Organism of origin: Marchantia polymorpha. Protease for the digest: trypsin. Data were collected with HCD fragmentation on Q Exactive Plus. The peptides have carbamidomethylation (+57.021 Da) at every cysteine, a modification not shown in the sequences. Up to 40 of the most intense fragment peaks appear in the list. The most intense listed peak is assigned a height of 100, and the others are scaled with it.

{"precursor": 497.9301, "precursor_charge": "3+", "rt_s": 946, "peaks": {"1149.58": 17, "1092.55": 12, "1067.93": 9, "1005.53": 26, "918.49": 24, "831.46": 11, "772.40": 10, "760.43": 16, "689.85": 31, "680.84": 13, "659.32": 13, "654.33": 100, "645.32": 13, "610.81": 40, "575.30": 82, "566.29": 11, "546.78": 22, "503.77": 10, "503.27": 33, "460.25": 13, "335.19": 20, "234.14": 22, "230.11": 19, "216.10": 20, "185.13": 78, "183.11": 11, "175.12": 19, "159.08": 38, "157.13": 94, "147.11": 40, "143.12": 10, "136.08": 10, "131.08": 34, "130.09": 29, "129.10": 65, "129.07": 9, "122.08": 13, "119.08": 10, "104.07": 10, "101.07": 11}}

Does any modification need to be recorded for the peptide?
None to report.

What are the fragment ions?
654.33 y14 2+, 157.13 a2, 575.30 y12 2+, 185.13 b2, 129.10 y1-H2O, 610.81 y13 2+, 147.11 y1, 159.08 internal AS, 131.08 internal AS-CO, 503.27 y5, 689.85 y15 2+, 130.09 y1-NH3, 1005.53 y10, 918.49 y9, 234.14 y2, 546.78 y11 2+, 216.10 internal SAG, 230.11 internal ASA, 1149.58 y12, 760.43 y7, 645.32 y14-H2O 2+, 680.84 y15-H2O 2+, 1092.55 y11, 566.29 y12-H2O 2+, 101.07 internal AG-CO, 831.46 y8, 129.07 internal AG

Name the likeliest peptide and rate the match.
#1 LASAGSSSATRPTASK [99%]

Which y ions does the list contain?
y1, y2, y5, y7, y8, y9, y10, y11, y12, y13, y14 and y15.

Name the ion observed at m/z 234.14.
You are looking at y2 at m/z 234.14, which corresponds to the last 2 residues (SK), charge 1+.

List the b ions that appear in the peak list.
b2.

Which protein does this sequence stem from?
Uncharacterized protein (AXG93_4027s1150, A0A176W6P3), residues 25 to 40.